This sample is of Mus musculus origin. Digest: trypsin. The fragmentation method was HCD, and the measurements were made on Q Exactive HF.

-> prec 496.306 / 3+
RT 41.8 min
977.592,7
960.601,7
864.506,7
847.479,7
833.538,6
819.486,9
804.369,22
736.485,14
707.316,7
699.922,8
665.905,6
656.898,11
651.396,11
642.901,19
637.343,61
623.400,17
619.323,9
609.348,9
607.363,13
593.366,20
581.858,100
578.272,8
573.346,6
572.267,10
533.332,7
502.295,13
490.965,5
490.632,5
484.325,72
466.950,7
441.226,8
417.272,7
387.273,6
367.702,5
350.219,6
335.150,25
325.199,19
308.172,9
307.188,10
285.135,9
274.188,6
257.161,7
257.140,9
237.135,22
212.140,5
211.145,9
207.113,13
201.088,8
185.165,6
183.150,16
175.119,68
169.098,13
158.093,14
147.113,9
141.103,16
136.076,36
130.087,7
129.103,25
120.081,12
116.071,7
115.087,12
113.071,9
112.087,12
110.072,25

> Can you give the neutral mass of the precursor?
Subtract 1.00728 from the m/z and multiply the result by 3: 1485.896 Da.

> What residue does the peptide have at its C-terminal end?
That is arginine (R).

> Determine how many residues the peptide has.
14 residues long.

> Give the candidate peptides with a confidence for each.
APRPASGPIRPIVR (0.99)

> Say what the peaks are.
112.087 → immonium R-NH3
141.103 → a2
158.093 → y1-NH3
169.098 → b2
175.119 → y1
183.150 → internal-PI-CO
211.145 → internal-PI
257.161 → y2-NH3
274.188 → y2
307.188 → b3-H2O
308.172 → b3-NH3
325.199 → b3
367.702 → b8(2+)
387.273 → y3
417.272 → y7-NH3(2+)
484.325 → y4
490.632 → precursor-NH3(3+)
490.965 → precursor-NH3(3+) 13C
502.295 → b10(2+)
533.332 → y10(2+)
573.346 → y11-NH3(2+)
581.858 → y11(2+)
607.363 → b12(2+)
609.348 → a7
623.400 → y5-NH3
637.343 → b7
651.396 → y12-NH3(2+)
656.898 → b13(2+)
699.922 → y13-NH3(2+)
736.485 → y6-NH3
819.486 → a9
833.538 → y7-NH3
847.479 → b9
977.592 → y9-NH3

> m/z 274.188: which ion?
At m/z 274.188 the ion is y2, which denotes the last 2 residues (VR), charge 1+.